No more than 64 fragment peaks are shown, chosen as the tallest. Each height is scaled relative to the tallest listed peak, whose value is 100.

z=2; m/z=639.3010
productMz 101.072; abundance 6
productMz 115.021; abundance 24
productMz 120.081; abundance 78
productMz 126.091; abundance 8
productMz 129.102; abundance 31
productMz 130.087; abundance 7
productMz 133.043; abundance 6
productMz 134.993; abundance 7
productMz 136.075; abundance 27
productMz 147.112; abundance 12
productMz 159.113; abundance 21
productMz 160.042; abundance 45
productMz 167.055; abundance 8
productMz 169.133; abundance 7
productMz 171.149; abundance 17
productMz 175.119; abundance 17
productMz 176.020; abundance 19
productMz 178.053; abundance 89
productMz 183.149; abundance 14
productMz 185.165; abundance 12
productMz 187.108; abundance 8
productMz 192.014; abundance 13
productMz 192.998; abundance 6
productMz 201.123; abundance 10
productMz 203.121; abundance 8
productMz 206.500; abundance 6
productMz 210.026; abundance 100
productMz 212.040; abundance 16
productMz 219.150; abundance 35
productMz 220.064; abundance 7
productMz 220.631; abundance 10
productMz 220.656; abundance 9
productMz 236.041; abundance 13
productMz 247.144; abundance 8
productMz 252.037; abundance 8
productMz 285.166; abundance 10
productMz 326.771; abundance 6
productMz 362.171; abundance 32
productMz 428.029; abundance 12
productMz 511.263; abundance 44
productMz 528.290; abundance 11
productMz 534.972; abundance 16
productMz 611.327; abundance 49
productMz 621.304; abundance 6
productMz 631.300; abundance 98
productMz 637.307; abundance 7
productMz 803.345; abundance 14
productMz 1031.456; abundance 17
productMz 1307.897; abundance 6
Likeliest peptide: VFDLGDPQAC(cam)R
Assignment confidence: almost certain
Modifications: carbamidomethylation on C10
Theoretical neutral mass: 1276.5870 Da
Error: +0.3 ppm
Explained intensity: 30%
Cleavages seen: 5 of 10
Assignments:
productMz 101.072; abundance 6; assignment Q immonium
productMz 115.021; abundance 24; assignment unassigned
productMz 120.081; abundance 78; assignment F immonium
productMz 126.091; abundance 8; assignment unassigned
productMz 129.102; abundance 31; assignment unassigned
productMz 130.087; abundance 7; assignment unassigned
productMz 133.043; abundance 6; assignment C(cam) immonium
productMz 134.993; abundance 7; assignment unassigned
productMz 136.075; abundance 27; assignment unassigned
productMz 147.112; abundance 12; assignment unassigned
productMz 159.113; abundance 21; assignment unassigned
productMz 160.042; abundance 45; assignment unassigned
productMz 167.055; abundance 8; assignment unassigned
productMz 169.133; abundance 7; assignment unassigned
productMz 171.149; abundance 17; assignment unassigned
productMz 175.119; abundance 17; assignment y1
productMz 176.020; abundance 19; assignment unassigned
productMz 178.053; abundance 89; assignment unassigned
productMz 183.149; abundance 14; assignment unassigned
productMz 185.165; abundance 12; assignment unassigned
productMz 187.108; abundance 8; assignment unassigned
productMz 192.014; abundance 13; assignment unassigned
productMz 192.998; abundance 6; assignment unassigned
productMz 201.123; abundance 10; assignment unassigned
productMz 203.121; abundance 8; assignment unassigned
productMz 206.500; abundance 6; assignment unassigned
productMz 210.026; abundance 100; assignment unassigned
productMz 212.040; abundance 16; assignment unassigned
productMz 219.150; abundance 35; assignment a2
productMz 220.064; abundance 7; assignment unassigned
productMz 220.631; abundance 10; assignment unassigned
productMz 220.656; abundance 9; assignment unassigned
productMz 236.041; abundance 13; assignment unassigned
productMz 247.144; abundance 8; assignment b2
productMz 252.037; abundance 8; assignment unassigned
productMz 285.166; abundance 10; assignment unassigned
productMz 326.771; abundance 6; assignment unassigned
productMz 362.171; abundance 32; assignment b3
productMz 428.029; abundance 12; assignment unassigned
productMz 511.263; abundance 44; assignment unassigned
productMz 528.290; abundance 11; assignment unassigned
productMz 534.972; abundance 16; assignment unassigned
productMz 611.327; abundance 49; assignment unassigned
productMz 621.304; abundance 6; assignment unassigned
productMz 631.300; abundance 98; assignment y5
productMz 637.307; abundance 7; assignment unassigned
productMz 803.345; abundance 14; assignment y7
productMz 1031.456; abundance 17; assignment y9
productMz 1307.897; abundance 6; assignment unassigned

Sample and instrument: Digest: trypsin. The spectra were recorded on Orbitrap Fusion. Where isotope peaks gave a fragment's charge, it was converted to its singly charged m/z.